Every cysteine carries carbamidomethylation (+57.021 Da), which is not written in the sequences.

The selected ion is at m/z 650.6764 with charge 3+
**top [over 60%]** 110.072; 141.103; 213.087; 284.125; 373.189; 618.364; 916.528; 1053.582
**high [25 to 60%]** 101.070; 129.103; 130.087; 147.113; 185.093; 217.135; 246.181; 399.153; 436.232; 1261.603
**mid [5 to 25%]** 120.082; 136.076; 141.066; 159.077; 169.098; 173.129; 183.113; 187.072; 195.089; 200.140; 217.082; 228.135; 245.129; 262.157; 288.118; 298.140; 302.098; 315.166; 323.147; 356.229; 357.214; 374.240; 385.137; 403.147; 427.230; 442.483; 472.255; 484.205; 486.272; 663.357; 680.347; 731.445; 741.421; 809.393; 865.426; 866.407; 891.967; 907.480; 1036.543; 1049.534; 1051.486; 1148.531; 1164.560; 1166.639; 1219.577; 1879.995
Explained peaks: 213.087 (internal PD), 1053.582 (y9), 618.364 (y5), 110.072 (imm. H), 141.103 (a2), 916.528 (y8), 373.189 (internal PFQ), 284.125 (b3), 129.103 (y1-H2O), 185.093 (internal PD-CO), 147.113 (y1), 130.087 (y1-NH3), 101.070 (imm. Q), 246.181 (y2), 217.135 (internal PF-CO), 399.153 (internal PDAD), 436.232 (internal IHGQ), 169.098 (b2), 357.214 (y3-NH3), 159.077 (internal DA-CO), 403.147 (internal DADT), 731.445 (y6), 120.082 (imm. F), 374.240 (y3), 187.072 (internal DA), 245.129 (internal PF), 472.255 (internal PFQV), 315.166 (internal TVN), 200.140 (internal NI-CO), 323.147 (internal HGQ), 356.229 (y3-H2O), 1219.577 (b12), 302.098 (internal DAD), 486.272 (internal QLPF), 217.082 (internal DT), 195.089 (internal HG), 288.118 (internal ADT), 228.135 (internal NI)
Rank 1: APDADTVNIHGQLPFQVK [0.99]
Chemical formula: C87H136N24O27; Calculated monoisotopic mass: 1949.0007 Da; Intensity explained: 82%; From protein: 6-phospho-beta-glucosidase (bglA, A0A0B7GVP2); Position in protein: 321-338; Measured neutral mass: 1949.007 Da; Order not shown by the fragments: A1-P2, A4-I9, G11-Q12, P14-F15

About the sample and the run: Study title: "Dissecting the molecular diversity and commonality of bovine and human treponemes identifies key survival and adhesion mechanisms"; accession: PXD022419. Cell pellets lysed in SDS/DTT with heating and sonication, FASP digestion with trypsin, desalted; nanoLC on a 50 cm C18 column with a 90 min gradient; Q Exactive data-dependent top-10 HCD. The sample: material: cell pellet. Proteins were digested with trypsin. MS used: Q Exactive.